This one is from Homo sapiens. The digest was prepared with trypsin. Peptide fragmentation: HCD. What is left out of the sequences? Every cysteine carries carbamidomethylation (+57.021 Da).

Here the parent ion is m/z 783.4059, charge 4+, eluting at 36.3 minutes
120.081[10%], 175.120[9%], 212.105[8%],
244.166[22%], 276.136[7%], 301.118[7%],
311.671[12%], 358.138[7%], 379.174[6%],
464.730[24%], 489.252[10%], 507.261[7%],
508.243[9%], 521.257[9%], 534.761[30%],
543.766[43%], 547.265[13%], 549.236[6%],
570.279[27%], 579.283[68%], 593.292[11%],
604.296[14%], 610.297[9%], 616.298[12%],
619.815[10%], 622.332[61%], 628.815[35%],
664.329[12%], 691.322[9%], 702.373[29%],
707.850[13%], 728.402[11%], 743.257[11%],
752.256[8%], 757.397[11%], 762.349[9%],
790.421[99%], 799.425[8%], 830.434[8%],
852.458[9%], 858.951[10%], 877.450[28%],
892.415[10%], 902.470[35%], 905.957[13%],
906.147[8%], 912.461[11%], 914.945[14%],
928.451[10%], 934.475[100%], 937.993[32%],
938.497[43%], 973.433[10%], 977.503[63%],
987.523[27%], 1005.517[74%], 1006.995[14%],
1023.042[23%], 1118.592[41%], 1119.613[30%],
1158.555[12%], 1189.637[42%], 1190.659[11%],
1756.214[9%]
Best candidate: RKVDEGAGDSAAVASGGAQTLALAGSPAPSGHPK
Conf.: very strong
Explained intensity: 73%
Cleavages seen: 17 of 33
Neutral mass: 3129.594 Da
Residues the ladder does not order: R1-D9, G17-T20, P27-A28, P29-H32, P33-K34
Peaks accounted for:
934.475  y10+
790.421  y8+
1005.517  y11+
579.283  b12++
622.332  y6+
543.766  b11++
938.497  y21++ M+1
1189.637  y13+
1118.592  y12+
902.470  y20++
628.815  b13++
937.993  y21++
534.761  b11-H2O++
877.450  y9+
987.523  y22++
570.279  b12-H2O++
464.730  b9++
1023.042  y23++
244.166  y2+
914.945  b20++
1006.995  b22++
707.850  b15++
547.265  internal-PAPSGH
664.329  b14++
311.671  y6++
757.397  y16-H2O++
858.951  y19++
619.815  b13-H2O++
928.451  b9+
610.297  b20+++
508.243  b10++
830.434  y18++
507.261  y5-H2O+
379.174  internal-PSGH